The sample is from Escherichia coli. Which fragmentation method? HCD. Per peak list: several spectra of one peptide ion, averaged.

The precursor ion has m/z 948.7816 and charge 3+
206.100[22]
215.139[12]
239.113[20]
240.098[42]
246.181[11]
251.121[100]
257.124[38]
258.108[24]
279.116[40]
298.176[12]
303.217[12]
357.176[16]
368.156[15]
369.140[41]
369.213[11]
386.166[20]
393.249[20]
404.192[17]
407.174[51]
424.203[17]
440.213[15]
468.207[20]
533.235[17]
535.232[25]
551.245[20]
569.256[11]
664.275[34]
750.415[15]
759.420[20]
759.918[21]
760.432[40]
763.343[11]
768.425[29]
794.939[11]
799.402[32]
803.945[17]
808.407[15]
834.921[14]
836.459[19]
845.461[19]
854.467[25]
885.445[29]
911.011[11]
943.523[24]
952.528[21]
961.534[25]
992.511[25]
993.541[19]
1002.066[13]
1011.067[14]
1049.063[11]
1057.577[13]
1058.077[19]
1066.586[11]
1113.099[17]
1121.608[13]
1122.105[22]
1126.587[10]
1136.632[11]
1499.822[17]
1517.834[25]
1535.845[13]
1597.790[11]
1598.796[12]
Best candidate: MFQQEVT[Phospho]ITAPNGLH[Phospho]TRPAAQFVK
Conf.: 50%
Close rivals: MFQQEVTIT[Phospho]APNGLH[Phospho]TRPAAQFVK [40%]
These differ only in where the modification sits.
Fragment annotation, taking the likeliest candidate: y2 246.181 | y3 393.249 | y7 760.432 | y14(2+) 808.407 | b2 279.116 | b3 407.174 | b4 535.232 | b5 664.275 | b6 763.343 | y14-H2O 1597.790 | y14-H2O(2+) 799.402 | y15-H2O(2+) 834.921 | y16-H2O(2+) 885.445 | y18-H3PO4(2+) 992.511 | a2 251.121 | internal QEV 357.176 | internal QQE-H2O 368.156 | internal QQE 386.166 | internal FQQ 404.192 | internal FQQE 533.235 | y14-H2O iso1 1598.796